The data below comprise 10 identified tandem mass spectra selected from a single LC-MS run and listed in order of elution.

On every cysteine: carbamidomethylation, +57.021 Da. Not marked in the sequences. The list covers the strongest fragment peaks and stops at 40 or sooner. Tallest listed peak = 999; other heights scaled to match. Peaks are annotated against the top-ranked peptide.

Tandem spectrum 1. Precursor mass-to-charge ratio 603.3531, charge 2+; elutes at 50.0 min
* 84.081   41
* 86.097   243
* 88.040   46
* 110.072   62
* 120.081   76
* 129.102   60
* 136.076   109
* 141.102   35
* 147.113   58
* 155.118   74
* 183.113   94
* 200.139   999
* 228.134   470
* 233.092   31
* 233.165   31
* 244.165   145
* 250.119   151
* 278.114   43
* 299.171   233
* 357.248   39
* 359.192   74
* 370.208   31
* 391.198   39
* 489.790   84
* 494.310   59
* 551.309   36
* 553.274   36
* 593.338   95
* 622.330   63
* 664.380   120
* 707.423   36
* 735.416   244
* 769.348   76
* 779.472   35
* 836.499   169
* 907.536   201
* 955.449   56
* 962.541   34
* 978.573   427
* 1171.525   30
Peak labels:
- y1, 147.113
- y2, 244.165
- y3, 357.248
- y4, 494.310
- y7, 779.472
- y8, 836.499
- y9, 907.536
- y10, 978.573
- y10++, 489.790
- b2, 228.134
- b3, 299.171
- b4, 370.208
- b10, 962.541
- y1-H2O, 129.102
- a2, 200.139
- Imm-K-NH3, 84.081
- Imm-L/I, 86.097
- Imm-H, 110.072
Proposed sequence: NIAAGSVVHLPK (confident, 99%)
Likely interfering peptide: NYLFTSESVSEGHPDK/3 at m/z 603.95, with b2 278.114, y3 359.192, b3 391.198, y5 553.274, y7 769.348, y9 955.449, y11 1171.525

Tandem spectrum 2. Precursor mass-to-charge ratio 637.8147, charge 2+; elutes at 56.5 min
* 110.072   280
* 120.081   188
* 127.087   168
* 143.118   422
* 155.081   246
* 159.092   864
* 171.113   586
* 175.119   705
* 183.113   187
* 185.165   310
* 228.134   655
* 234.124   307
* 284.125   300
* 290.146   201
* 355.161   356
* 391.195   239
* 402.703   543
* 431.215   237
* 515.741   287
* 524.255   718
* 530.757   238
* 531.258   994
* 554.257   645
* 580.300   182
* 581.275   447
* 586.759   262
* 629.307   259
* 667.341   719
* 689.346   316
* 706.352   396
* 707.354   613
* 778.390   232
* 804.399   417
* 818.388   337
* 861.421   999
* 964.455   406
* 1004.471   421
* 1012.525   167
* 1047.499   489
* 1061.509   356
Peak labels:
- y1, 175.119
- y2, 290.146
- y3, 391.195
- y4, 554.257
- y5, 667.341
- y6, 804.399
- y6++, 402.703
- y7, 861.421
- y7++, 431.215
- y8, 1047.499
- y8++, 524.255
- y9++, 581.275
- b2, 228.134
- y8-NH3++, 515.741
- precursor-NH3++, 629.307
- Imm-H, 110.072
- Imm-W, 159.092
Proposed sequence: LNWGHLYTDR (confident, 99%)

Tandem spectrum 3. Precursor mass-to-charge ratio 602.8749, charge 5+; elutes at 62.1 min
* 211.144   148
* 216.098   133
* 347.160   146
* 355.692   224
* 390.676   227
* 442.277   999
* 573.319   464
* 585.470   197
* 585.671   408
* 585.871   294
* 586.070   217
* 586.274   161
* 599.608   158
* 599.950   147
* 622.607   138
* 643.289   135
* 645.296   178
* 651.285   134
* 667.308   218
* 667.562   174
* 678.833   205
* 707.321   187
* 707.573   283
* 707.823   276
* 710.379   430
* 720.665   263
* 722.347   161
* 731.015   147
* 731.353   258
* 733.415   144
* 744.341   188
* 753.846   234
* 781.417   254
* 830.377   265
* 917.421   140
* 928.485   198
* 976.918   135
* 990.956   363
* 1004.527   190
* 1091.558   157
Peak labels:
- y4, 442.277
- y5, 573.319
- y6, 710.379
- y6++, 355.692
- y7, 781.417
- y8, 928.485
- y12++, 678.833
- y13++, 722.347
- y15++, 830.377
- y16+++, 599.608
- y17+++, 645.296
- y19+++, 720.665
- y20+++, 744.341
- y27^5, 585.470
- b7, 643.289
- b8++, 390.676
- b19+++, 651.285
- y27^5 isotope, 585.671
- y27^5 2nd isotope, 585.871
- y27^5 3rd isotope, 586.070
Proposed sequence: SPCGAGIHAPEHHSESPEAMFAHMPGLR (confident, 99%)

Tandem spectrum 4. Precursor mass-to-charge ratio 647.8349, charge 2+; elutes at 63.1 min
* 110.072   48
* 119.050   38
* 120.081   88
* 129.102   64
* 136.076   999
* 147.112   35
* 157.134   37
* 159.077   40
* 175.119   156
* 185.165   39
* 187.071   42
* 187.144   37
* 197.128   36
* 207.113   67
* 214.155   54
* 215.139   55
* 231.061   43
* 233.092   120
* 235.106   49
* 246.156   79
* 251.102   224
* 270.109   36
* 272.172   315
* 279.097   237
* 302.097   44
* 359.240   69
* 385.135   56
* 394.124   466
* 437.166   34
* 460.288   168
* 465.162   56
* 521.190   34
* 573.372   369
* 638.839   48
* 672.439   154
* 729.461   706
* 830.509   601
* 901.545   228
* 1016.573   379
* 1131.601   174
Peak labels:
- y1, 175.119
- y2, 246.156
- y3, 359.240
- y4, 460.288
- y5, 573.372
- y6, 672.439
- y7, 729.461
- y8, 830.509
- y9, 901.545
- y10, 1016.573
- y11, 1131.601
- b2, 279.097
- b3, 394.124
- b4, 465.162
- a2, 251.102
- a4, 437.166
- int(TG), 159.077
- int(DA), 187.071
- int(LT-CO), 187.144
- int(LT-H2O), 197.128
- int(LT), 215.139
- int(DD), 231.061
- int(DDA), 302.097
- Imm-Y, 136.076
Proposed sequence: YDDATGVLTIAR (confident, 99%)

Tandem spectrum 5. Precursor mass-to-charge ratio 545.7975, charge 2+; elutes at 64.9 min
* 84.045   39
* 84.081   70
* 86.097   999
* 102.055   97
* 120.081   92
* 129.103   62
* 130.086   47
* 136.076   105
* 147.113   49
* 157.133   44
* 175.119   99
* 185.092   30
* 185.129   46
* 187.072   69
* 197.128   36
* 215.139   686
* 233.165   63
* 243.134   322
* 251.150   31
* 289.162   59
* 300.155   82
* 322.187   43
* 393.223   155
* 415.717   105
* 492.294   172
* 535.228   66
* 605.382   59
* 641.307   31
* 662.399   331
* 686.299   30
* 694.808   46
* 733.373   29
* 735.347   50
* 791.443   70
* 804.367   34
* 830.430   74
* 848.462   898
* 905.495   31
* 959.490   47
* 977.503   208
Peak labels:
- y1, 175.119
- y2, 322.187
- y3, 393.223
- y4, 492.294
- y5, 605.382
- y6, 662.399
- y7, 791.443
- y8, 848.462
- y9, 977.503
- b2, 243.134
- b3, 300.155
- y9-H2O, 959.490
- a2, 215.139
- int(EG), 187.072
- Imm-E-H2O, 84.045
- Imm-L/I, 86.097
- Imm-E, 102.055
- Imm-F, 120.081
Proposed sequence: LEGEGLVAFR (fairly confident, 85%); or IEGEGLVAFR (doubtful, 10%)

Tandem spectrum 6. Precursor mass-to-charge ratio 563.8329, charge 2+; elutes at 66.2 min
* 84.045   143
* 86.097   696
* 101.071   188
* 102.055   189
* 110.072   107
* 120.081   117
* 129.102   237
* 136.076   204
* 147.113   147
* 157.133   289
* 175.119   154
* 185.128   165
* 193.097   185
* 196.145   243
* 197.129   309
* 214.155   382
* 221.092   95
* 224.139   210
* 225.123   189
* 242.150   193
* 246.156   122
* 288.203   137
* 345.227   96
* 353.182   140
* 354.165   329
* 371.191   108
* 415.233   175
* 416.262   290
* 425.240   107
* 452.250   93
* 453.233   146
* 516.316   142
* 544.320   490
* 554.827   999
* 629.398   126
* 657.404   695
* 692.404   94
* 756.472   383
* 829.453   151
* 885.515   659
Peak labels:
- y1, 175.119
- y2, 246.156
- y3, 345.227
- y4, 416.262
- y5, 544.320
- y6, 657.404
- y7, 756.472
- y8, 885.515
- b2, 242.150
- b3, 371.191
- b2-H2O, 224.139
- b2-NH3, 225.123
- b3-H2O, 353.182
- b3-NH3, 354.165
- b4-H2O, 452.250
- b4-NH3, 453.233
- a1, 101.071
- a2, 214.155
- precursor-H2O++, 554.827
- Imm-E-H2O, 84.045
- Imm-L/I, 86.097
- Imm-E, 102.055
Proposed sequence: QLEVLQAVAR (confident, 99%)

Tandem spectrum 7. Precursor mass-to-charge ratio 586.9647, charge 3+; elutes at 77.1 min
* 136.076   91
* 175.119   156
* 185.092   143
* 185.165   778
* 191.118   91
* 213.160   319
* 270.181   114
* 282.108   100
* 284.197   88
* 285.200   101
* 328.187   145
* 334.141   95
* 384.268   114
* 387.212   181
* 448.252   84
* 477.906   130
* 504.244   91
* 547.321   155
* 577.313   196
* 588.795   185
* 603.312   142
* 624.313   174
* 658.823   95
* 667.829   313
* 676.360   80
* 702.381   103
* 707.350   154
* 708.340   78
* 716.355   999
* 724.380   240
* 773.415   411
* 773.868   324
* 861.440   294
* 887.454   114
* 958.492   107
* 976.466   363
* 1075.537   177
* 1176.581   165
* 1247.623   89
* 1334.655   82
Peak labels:
- y1, 175.119
- y5, 577.313
- y6, 724.380
- y7, 861.440
- y8, 976.466
- y9, 1075.537
- y10, 1176.581
- y10++, 588.795
- y11, 1247.623
- y11++, 624.313
- y12, 1334.655
- y12++, 667.829
- y13++, 716.355
- y13+++, 477.906
- y14++, 773.868
- b2, 213.160
- b3, 328.187
- y6-NH3, 707.350
- y12-H2O++, 658.823
- a2, 185.165
- int(PS), 185.092
Proposed sequence: VLDPSATVDHFSMIAR (confident, 99%)

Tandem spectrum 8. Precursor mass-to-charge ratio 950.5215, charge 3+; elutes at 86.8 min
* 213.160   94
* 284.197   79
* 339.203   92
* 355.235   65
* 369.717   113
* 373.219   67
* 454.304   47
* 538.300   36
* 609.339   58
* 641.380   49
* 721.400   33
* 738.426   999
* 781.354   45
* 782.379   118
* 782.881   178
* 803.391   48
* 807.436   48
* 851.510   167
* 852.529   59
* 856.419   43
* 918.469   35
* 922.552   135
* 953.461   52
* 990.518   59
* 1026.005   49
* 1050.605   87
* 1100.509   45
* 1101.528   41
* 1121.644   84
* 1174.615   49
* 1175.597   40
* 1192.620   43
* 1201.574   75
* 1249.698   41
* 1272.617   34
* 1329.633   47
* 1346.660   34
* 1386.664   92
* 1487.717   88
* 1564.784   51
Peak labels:
- y6, 641.380
- y7, 738.426
- y7++, 369.717
- y8, 851.510
- y9, 922.552
- y10, 1050.605
- y11, 1121.644
- y12, 1249.698
- b2, 213.160
- b3, 284.197
- b4, 355.235
- b5, 454.304
- b10, 990.518
- b12, 1192.620
- y7-NH3, 721.400
- b12-H2O, 1174.615
- b12-NH3, 1175.597
- int(PIQ), 339.203
- int(PIQAQ), 538.300
- int(PIQAQA), 609.339
Proposed sequence: VLAAVQTSGYTTPTPIQAQAIPPALQGR (fairly confident, 90%)

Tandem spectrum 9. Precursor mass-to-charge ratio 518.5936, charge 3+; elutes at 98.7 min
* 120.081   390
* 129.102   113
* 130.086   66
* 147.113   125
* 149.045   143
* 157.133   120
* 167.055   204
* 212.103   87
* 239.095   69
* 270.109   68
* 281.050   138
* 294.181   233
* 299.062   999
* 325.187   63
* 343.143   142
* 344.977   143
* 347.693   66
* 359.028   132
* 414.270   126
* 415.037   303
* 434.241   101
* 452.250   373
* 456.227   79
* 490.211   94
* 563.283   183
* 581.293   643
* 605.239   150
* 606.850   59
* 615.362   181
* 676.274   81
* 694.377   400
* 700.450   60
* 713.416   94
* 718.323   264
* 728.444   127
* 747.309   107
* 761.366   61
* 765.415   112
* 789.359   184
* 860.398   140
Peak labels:
- y1, 147.113
- y2, 294.181
- y4, 452.250
- y5, 581.293
- y6, 694.377
- y6++, 347.693
- y7, 765.415
- b3, 325.187
- b4, 456.227
- b6, 718.323
- b7, 789.359
- b8, 860.398
- y1-H2O, 129.102
- y1-NH3, 130.086
- y4-H2O, 434.241
- y5-H2O, 563.283
- a7, 761.366
- int(PN), 212.103
- int(PNM), 343.143
- int(PNMF), 490.211
- int(PNMFD), 605.239
- int(PNMFDA), 676.274
- Imm-F, 120.081
Proposed sequence: IPNMFDAAIEGTFK (confident, 99%)

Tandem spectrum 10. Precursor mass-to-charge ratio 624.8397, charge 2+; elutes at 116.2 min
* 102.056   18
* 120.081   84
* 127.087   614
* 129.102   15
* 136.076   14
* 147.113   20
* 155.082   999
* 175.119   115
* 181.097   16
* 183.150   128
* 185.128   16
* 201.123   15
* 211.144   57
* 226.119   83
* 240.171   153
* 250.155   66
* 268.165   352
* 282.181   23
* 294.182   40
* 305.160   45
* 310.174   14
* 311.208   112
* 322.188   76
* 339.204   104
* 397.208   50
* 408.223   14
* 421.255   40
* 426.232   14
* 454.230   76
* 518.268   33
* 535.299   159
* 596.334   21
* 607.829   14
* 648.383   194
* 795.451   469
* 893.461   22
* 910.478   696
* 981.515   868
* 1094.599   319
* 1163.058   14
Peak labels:
- y1, 175.119
- y2, 322.188
- y3, 421.255
- y4, 535.299
- y5, 648.383
- y6, 795.451
- y7, 910.478
- y8, 981.515
- y9, 1094.599
- y10++, 596.334
- b2, 155.082
- b3, 268.165
- b4, 339.204
- b5, 454.230
- y2-NH3, 305.160
- y4-NH3, 518.268
- b3-H2O, 250.155
- a2, 127.087
- a3, 240.171
- a4, 311.208
- a5, 426.232
- int(PL-CO), 183.150
- int(LA), 185.128
- int(PL), 211.144
- int(PLA), 282.181
- int(PLAD), 397.208
- Imm-F, 120.081
Proposed sequence: GPLADFLNVFR (confident, 99%)

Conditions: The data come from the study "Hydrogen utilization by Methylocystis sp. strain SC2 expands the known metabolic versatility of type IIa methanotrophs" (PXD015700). In terms of species, the sample is from Methylocystis hydrogenophila. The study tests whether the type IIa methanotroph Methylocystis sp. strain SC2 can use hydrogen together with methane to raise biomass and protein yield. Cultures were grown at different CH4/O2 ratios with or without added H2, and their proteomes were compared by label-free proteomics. Conditions of this sample: strain: SC2; material: cells. Protein cleavage by trypsin. Run on Q Exactive.